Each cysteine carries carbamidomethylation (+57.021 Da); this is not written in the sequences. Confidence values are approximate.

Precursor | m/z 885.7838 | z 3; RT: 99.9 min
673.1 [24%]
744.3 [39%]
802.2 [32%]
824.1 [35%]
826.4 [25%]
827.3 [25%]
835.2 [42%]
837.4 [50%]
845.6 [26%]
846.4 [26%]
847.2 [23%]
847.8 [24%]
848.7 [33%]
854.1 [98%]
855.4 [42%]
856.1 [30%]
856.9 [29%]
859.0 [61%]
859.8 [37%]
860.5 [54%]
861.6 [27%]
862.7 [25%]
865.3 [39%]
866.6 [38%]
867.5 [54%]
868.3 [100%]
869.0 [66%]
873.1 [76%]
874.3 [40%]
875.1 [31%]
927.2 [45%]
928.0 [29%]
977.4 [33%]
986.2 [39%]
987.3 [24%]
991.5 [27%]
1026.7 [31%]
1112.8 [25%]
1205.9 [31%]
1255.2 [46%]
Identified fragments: 673.1 = y6; 744.3 = y7 +A; 835.2 = y15^2; 927.2 = y17^2 +AI; 1026.7 = y19^2 +VV; 802.2 = b8; 986.2 = b10 +AI; 991.5 = b19^2; 1112.8 = b21^2 +EL; 1205.9 = b23^2 +NA; 1255.2 = b24^2 +V; 856.1 = b9-NH3 or y8-NH3; 873.1 = y8 or b9; 987.3 = b10 isotope
Plausible peptides:
  AYGVNVVVAINM[+15.9949]FATDTEAELNAVK | high, 90%
PTMs: oxidation on M12 | Calculated mass: 2654.3262 Da | Mass error: +1.3 ppm | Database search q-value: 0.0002 | Precursor neutral mass: 2654.330 Da | Order taken from the database: A1-V6, A9-I10, N11-E18, E20-L21, N22-A23

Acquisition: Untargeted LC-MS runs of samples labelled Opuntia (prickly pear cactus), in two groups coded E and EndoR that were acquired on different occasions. Digestion was done with trypsin. The fragments were produced by CID. Fragments were measured at unit resolution, so match them within 0.5 m/z.